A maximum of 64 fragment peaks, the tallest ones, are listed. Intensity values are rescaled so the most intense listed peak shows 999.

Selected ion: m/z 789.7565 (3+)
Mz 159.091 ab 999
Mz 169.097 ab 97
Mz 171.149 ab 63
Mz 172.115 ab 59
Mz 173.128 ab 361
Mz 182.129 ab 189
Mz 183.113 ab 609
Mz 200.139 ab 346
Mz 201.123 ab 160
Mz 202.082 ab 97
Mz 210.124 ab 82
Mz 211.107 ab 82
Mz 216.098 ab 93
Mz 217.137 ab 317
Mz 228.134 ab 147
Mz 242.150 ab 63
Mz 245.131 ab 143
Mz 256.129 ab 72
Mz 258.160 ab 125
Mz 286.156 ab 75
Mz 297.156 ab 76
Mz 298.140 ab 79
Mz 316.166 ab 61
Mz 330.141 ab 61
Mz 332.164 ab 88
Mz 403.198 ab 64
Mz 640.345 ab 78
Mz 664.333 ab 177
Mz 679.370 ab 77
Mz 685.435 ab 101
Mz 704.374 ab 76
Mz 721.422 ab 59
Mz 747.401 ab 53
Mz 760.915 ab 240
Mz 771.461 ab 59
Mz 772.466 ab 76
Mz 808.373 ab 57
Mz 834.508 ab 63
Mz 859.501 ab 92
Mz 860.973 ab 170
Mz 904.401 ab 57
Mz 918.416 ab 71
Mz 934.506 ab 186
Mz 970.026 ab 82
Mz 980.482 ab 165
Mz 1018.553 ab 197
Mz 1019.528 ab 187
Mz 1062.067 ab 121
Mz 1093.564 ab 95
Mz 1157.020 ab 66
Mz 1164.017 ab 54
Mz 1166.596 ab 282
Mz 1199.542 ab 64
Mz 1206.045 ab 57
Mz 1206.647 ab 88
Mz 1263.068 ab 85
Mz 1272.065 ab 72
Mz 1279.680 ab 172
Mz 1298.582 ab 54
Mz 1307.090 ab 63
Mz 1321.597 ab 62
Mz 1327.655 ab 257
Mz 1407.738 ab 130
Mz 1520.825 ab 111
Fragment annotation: y6 (685.435), y7 +S (772.466), y8 +S (859.501), y9 +C[Carbamidomethyl] (1019.528), y10 +F (1166.596), y11 +L (1279.680), y11++ (640.345), y12 +Q (1407.738), y12++ (704.374), y13 +L (1520.825), y13++ (760.915), y15++ +SI (860.973), y16++ +F (934.506), y17++ +A (970.026), y18++ +P (1018.553), y18+++ (679.370), y19++ +S (1062.067), b2 +ML (245.131), b3 +S (332.164), a2 (217.137), int. SPA (256.129), int. PAF (316.166), int. SPAF (403.198)
Candidate peptides:
  MLSPAFSILQLFC[Carbamidomethyl]SSPKATLR [99%]
Modifications: carbamidomethylation on C13 | Matched intensity: 36% | Cleavages seen: 13 of 20
Further peaks fit a co-eluting peptide: RYGEVLFDILIAGGLLVPGGSISQDGEKPR (4+), giving b8 (980.482), b9 (1093.564), b10 (1206.647), y13 (1327.655)

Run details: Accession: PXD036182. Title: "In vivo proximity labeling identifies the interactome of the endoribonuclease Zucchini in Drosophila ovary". In terms of species, the sample is from Drosophila melanogaster. Conditions of this sample: material: ovary; genotype: transgenic Zucchini-TurboID; treatment: bait: Zucchini-TurboID; extract: streptavidin-enriched biotinylated peptides. Enzymatic digestion was performed using trypsin. Instrument and fragmentation method: Orbitrap Eclipse, HCD.